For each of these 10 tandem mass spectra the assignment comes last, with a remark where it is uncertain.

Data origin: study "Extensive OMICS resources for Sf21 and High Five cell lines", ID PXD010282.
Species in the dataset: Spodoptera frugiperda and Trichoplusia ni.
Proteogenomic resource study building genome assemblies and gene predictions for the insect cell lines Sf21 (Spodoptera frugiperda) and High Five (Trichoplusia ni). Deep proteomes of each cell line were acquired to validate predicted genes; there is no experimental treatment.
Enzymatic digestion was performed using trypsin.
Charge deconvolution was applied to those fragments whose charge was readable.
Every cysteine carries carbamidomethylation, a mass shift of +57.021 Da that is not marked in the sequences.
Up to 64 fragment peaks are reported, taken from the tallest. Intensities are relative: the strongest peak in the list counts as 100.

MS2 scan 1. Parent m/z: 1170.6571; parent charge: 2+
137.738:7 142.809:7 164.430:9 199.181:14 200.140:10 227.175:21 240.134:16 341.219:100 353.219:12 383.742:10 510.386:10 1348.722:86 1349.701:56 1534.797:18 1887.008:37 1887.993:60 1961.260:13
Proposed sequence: ILNIPAAISVPLFTSLQ[Deamidated]GELDK (tentative, 45%) or other (tentative, 55%)
Assignments:
199.18  a2
227.18  b2
240.13  internal PAA
341.22  b3
353.22  internal IPAA
1534.80  y14
1887.01  y18

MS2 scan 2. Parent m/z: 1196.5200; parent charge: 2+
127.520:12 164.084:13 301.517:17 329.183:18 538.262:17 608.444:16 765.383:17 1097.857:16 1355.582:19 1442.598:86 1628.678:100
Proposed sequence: LNTFTDAWSDEESDLEFTDR picked at isotope +1 (fairly confident, 90%)
Molecular formula: C103H147N25O41
Assignments:
329.18  b3
538.26  y4
1442.60  y12
1628.68  y13

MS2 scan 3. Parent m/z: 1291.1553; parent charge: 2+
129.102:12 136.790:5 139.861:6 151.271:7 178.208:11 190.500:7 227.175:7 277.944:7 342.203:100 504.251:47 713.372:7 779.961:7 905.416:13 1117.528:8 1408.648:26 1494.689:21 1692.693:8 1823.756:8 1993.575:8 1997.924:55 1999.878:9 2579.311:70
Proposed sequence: ILDLKPDTIYPGHGNVVEDPMEK picked at isotope +1 (fairly confident, 90%)
Molecular formula: C115H182N28O37S
Assignments:
129.10  y1-H2O
227.18  b2
342.20  b3
504.25  y4
1117.53  y10
1408.65  y13
1997.92  y18

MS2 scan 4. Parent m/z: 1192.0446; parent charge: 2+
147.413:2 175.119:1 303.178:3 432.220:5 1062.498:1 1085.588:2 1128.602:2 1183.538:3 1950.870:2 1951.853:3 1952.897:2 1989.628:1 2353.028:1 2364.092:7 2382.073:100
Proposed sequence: TPANPEWGVSSEPGEVSEPEAGR picked at isotope +1 (tentative, 60%) or other (tentative, 40%)
Assignments:
175.12  y1
303.18  y3
432.22  y4
1950.87  b19
2382.07  precursor

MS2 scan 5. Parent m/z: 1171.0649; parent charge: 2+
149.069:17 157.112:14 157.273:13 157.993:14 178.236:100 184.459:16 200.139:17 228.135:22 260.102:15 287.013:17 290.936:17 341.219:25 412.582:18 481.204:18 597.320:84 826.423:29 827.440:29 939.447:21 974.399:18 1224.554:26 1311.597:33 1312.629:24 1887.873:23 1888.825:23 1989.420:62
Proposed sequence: QVLLGTN[Deamidated]TAMSGPMPNMPPMPR (leaning, 80%) or QVLLGTNTAMSGPMPNMPPMPR picked at isotope +1 (doubtful, 10%)
Assignments under the best match:
200.14  a2
228.14  b2
341.22  b3
597.32  y5
939.45  y8
1224.55  y11
1311.60  y12

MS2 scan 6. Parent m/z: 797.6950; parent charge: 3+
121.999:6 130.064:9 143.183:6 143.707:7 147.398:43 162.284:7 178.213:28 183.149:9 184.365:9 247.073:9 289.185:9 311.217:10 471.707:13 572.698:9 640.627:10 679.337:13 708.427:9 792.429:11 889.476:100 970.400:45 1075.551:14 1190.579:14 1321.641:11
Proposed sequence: LCMAHNGWVMDADPLQDFAAK picked at isotope +1 (fairly confident, 90%)
Molecular formula: C104H156N28O31S3
Assignments:
247.07  internal MD
289.19  y3
679.34  y6
792.43  y7
889.48  y8
970.40  b8
1075.55  y10
1190.58  y11

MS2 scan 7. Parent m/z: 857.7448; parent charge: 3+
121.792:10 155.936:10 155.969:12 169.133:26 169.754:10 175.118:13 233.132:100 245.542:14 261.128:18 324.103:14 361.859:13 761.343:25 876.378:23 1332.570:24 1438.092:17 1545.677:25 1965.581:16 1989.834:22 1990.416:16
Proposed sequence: M[Oxidation]LTSGVVHAINVNNDLDEENVDR picked at isotope +1 (fairly confident, 90%)
Molecular formula: C105H172N32O41S
Assignments:
175.12  y1
233.13  a2
261.13  b2
761.34  y6
876.38  y7
1332.57  y11
1545.68  y13

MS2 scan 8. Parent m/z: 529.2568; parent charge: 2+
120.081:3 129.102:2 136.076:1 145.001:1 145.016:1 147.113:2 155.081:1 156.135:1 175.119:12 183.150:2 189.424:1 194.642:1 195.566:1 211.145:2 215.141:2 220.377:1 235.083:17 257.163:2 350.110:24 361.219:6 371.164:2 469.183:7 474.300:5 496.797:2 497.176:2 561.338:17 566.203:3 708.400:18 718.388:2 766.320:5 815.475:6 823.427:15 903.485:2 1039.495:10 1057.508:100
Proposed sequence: HN[Ammonia-loss]DFSLSVR (leaning, 75%) or other (doubtful, 25%)
Assignments:
120.08  immonium F
175.12  y1
235.08  b2
257.16  y2-NH3
350.11  b3
361.22  y3
469.18  a4
474.30  y4
497.18  b4
561.34  y5
566.20  b5-H2O
708.40  y6
766.32  b7-H2O
823.43  y7
1057.51  precursor

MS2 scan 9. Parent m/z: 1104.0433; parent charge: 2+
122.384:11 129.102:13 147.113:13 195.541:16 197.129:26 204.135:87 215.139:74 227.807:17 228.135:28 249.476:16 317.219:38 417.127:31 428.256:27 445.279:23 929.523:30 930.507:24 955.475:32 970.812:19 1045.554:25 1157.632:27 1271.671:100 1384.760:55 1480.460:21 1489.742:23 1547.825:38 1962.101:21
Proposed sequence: EIDDGEYLNLDHFTVQLGK picked at isotope +1 (confident, 99%)
Molecular formula: C98H148N24O34
Assignments:
129.10  y1-H2O
147.11  y1
204.14  y2
215.14  a2
228.14  internal LN
317.22  y3
417.13  internal DDGE
428.26  y4-NH3
445.28  y4
929.52  y8
1157.63  y10
1271.67  y11
1384.76  y12
1547.83  y13

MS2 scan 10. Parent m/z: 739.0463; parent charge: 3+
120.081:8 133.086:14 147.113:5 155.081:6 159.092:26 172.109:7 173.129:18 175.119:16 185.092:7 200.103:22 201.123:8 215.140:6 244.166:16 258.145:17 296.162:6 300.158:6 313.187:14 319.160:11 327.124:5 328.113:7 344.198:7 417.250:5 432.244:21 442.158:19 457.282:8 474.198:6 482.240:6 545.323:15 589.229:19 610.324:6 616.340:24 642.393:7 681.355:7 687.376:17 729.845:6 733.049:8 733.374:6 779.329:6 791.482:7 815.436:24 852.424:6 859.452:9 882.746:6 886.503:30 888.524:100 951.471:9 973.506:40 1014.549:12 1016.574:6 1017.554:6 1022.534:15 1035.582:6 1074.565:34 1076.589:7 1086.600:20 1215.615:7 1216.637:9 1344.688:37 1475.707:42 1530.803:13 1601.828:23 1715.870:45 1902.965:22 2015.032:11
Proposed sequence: QALWNASVEEAEMLLREPK picked at isotope +1 (confident, 99%)
Molecular formula: C97H156N26O31S
Assignments:
147.11  y1
159.09  immonium W
172.11  a2
200.10  b2
244.17  y2
258.15  internal ASV
296.16  b3-NH3
313.19  b3
482.24  b4-NH3
642.39  y5
733.05  precursor-NH3+++
852.42  b8-H2O
951.47  y16++
1086.60  y9
1344.69  y11
1530.80  y13
1601.83  y14
1715.87  y15
2015.03  y17